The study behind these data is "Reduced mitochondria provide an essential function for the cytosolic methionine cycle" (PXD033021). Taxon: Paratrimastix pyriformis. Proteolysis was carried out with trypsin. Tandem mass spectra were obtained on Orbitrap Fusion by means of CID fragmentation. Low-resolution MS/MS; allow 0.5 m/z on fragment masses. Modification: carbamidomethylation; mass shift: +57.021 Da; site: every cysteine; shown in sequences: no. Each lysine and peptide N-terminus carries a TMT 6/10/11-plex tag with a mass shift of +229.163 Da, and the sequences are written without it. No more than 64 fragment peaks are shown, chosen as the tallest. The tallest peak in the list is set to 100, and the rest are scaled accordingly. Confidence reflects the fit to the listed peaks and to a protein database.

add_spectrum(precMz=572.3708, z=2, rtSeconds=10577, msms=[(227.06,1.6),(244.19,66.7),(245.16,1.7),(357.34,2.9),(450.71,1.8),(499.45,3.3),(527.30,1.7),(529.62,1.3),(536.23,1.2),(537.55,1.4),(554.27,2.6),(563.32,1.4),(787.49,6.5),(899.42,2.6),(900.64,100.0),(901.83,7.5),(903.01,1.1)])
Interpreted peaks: y2+ = 244.19 | y3+ = 357.34 | a3+ = 499.45 | b5+ = 787.49 | b6+ = 900.64 | b6+ isotope = 901.83
Candidates:
  ALLFLLPQ | 75%
  other | 25%
Observed mass: 1142.727 Da